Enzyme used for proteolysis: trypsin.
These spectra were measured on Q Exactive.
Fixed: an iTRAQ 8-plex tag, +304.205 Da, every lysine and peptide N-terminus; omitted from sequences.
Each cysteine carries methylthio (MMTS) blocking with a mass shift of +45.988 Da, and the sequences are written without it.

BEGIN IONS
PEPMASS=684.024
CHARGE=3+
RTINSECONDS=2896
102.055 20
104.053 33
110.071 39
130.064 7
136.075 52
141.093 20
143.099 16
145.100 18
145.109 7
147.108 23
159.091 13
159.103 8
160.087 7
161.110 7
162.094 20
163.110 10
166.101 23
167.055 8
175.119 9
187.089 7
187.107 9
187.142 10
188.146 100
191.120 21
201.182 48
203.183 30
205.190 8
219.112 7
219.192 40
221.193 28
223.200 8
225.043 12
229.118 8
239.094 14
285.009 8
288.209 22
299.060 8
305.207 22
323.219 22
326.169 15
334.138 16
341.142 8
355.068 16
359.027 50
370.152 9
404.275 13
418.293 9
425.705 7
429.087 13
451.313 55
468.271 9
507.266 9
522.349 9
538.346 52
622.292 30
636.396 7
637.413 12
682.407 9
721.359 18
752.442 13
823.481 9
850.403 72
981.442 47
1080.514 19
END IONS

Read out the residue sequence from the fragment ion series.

The 3+ precursor ion, m/z 684.024, has neutral mass 2049.050 Da.

y series, read from the C-terminus, beginning at water plus a proton (19.018):
y1 451.313: +432.295 = K(+304.21)
y2 538.346: +87.033 = S
y3 637.413: +99.067 = V
y4 752.442: +115.029 = D
y5 823.481: +71.039 = A
From the last y ion to the whole peptide (MH+): 1226.58 = unidentified residues

For the b series, read from the N-terminus and start from a proton (1.007):
b2 507.266: +506.259 = possibly D + S, after taking off the terminal +304.21 (order not shown)
b3 622.292: +115.026 = D
b4 721.359: +99.067 = V
b5 850.403: +129.044 = E
b6 981.442: +131.039 = M
b7 1080.514: +99.072 = V

Given the precursor mass, the b ion at 1080.514 and the y ion at 823.481 break bonds that are 147.07 apart: F

So far the sequence reads [gap 506.259]DVEMVFADVSK, with masses in place of the unread parts.

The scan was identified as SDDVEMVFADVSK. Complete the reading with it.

506.259: [iTRAQ8plex]-SD, 506.264 by calculation
Whole peptide: calculated 2049.055 Da, measured 2049.050.

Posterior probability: 99%
Ions assigned: 102.06 -> immonium E | 104.05 -> immonium M | 305.21 -> cleaved tag | 334.14 -> int FAD | 451.31 -> y(1) | 507.27 -> b(2) | 538.35 -> y(2) | 622.29 -> b(3) | 637.41 -> y(3) | 721.36 -> b(4) | 752.44 -> y(4) | 823.48 -> y(5) | 850.40 -> b(5) | 981.44 -> b(6) | 1080.51 -> b(7)